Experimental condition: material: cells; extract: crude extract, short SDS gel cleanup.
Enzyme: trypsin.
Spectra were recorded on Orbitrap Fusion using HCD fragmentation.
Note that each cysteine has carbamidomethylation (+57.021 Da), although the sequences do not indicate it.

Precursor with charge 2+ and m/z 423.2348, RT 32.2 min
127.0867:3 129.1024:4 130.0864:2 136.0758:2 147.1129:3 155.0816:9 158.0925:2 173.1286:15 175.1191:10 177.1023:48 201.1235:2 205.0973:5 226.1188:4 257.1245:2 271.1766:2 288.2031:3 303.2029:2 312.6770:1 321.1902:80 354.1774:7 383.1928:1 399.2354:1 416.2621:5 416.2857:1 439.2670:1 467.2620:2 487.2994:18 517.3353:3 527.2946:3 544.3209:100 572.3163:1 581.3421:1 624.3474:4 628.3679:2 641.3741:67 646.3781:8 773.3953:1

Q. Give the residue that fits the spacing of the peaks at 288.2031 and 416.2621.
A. Between the peaks lies a gap of 128.0590, matching glutamine (Q), for which the residue mass is 128.0586.

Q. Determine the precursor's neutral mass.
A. 844.455 Da, i.e. (m/z − 1.00728) × 2.

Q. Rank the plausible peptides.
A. GFPGAQIR
How sure: 99%

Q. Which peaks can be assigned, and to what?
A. 175.1191 = y1; 288.2031 = y2; 416.2621 = y3; 487.2994 = y4; 544.3209 = y5; 641.3741 = y6; 321.1902 = y6^2; 205.0973 = b2; 158.0925 = y1-NH3; 271.1766 = y2-NH3; 399.2354 = y3-NH3; 527.2946 = y5-NH3; 624.3474 = y6-NH3; 312.6770 = y6-NH3^2; 177.1023 = a2; 127.0867 = internal PG-CO; 155.0816 = internal PG; 226.1188 = internal PGA; 257.1245 = internal GAQ; 354.1774 = internal PGAQ; 467.2620 = internal PGAQI

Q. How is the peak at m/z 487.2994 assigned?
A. m/z 487.2994 is labelled y4, which refers to the last 4 residues (AQIR), charge 1+.